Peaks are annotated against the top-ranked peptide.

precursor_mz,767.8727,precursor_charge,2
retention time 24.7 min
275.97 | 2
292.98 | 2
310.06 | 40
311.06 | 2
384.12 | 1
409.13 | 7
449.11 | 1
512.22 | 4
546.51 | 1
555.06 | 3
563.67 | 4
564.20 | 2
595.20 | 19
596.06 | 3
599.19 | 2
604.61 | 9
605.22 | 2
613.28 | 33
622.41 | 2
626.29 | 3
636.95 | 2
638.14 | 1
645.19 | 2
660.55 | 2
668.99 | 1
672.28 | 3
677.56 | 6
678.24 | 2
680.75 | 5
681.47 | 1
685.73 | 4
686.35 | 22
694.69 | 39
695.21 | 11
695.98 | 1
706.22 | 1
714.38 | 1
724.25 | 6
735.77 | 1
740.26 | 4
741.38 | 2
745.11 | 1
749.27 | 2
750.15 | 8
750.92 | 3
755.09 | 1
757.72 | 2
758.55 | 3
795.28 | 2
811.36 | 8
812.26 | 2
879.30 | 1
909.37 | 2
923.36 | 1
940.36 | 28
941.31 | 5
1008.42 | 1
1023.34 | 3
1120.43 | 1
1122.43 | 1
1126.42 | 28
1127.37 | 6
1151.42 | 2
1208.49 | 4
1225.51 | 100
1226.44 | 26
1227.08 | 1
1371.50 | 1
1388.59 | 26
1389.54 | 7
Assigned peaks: 310.06: y2, 409.13: y3, 595.20: y4, 724.25: y5, 1023.34: y8, 512.22: b4, 626.29: b5, 740.26: b6, 811.36: b7, 940.36: b8, 1126.42: b9, 563.67: b9^2, 1225.51: b10, 613.28: b10^2, 1388.59: b11, 694.69: b11^2, 292.98: y2-17, 1208.49: b10-17, 596.06: y4 isotope, 741.38: b6 isotope, 812.26: b7 isotope, 941.31: b8 isotope, 1127.37: b9 isotope, 1226.44: b10 isotope, 1389.54: b11 isotope
Peptide call: RNLQNNAEWVYQ
Match confidence: firm
Modified residues: none; Formula: C67H99N21O21; Matched intensity: 76%; Bonds covered: 8 of 11; Taxon: Homo sapiens; Termini: one end was not made by the enzyme; Residues whose order the peaks leave open: R1-Q4

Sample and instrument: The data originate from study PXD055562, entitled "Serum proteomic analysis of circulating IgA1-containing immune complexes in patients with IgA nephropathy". Species of origin: Homo sapiens. Proteolysis was carried out with trypsin. The data come from LTQ Orbitrap Velos. Fragments were measured at unit resolution, so match them within 0.5 m/z.